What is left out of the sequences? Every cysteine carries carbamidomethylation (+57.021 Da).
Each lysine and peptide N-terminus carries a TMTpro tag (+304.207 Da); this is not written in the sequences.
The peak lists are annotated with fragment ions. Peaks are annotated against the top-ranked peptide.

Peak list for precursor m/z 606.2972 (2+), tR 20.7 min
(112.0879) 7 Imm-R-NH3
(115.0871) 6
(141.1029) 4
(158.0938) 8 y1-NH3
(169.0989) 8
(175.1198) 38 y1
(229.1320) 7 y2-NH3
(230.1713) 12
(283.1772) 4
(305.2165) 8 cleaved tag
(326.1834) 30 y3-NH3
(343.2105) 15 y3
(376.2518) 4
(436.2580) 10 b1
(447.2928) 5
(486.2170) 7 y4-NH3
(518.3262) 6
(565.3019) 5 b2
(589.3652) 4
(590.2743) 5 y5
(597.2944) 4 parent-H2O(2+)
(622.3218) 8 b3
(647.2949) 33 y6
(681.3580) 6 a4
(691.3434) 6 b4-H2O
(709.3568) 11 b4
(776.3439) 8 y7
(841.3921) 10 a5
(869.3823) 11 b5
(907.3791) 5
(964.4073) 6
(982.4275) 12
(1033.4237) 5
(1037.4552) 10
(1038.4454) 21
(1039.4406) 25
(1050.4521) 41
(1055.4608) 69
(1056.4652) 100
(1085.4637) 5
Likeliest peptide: MEGSCPAR - 0.99
Modifications: only the fixed ones
Calculated mass: 1210.5759 Da
Intensity explained: 40%
Order not shown by the fragments: P6-A7

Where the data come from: Taxonomy: Mus musculus. Conditions of this sample: material: medial prefrontal cortex. The proteins had been digested by trypsin. Acquisition instrument: Orbitrap Fusion Lumos.